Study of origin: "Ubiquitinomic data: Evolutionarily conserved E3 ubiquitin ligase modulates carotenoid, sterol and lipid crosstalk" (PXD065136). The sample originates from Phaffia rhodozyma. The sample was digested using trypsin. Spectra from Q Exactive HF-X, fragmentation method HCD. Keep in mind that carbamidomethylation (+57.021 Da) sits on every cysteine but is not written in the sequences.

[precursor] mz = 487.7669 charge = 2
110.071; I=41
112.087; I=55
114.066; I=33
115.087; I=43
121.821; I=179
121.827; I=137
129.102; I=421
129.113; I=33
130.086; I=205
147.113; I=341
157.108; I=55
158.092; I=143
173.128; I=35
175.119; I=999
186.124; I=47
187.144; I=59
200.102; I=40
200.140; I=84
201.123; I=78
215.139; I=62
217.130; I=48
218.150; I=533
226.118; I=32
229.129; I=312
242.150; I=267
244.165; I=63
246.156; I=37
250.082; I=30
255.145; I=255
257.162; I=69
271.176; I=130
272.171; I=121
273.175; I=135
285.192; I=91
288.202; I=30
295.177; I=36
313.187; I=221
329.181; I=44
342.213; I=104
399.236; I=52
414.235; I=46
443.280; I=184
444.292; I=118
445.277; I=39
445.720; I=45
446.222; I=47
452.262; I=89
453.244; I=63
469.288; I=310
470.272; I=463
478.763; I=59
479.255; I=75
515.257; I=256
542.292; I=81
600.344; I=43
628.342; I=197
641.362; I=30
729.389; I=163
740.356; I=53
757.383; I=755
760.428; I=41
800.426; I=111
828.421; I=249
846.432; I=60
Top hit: RTQELEAK
Confidence in the match: confident, 99%
Alternatives: -
Elemental formula: C40H71N13O15 | Precursor mass error: -0.0 ppm | Share of listed intensity explained: 40% | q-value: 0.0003 | Taxon: Phaffia rhodozyma | Measured neutral mass: 973.519 Da
Fragment matches: 112.087 Imm-R-NH3 | 129.102 y1-H2O | 129.113 a1 | 130.086 y1-NH3 | 147.113 y1 | 200.140 y2-H2O | 201.123 y2-NH3 | 218.150 y2 | 329.181 y3-H2O | 478.763 precursor-H2O++ | 479.255 precursor-NH3++ | 515.257 b4 | 600.344 a5 | 628.342 b5 | 729.389 a6 | 740.356 b6-NH3 | 757.383 b6 | 800.426 a7 | 828.421 b7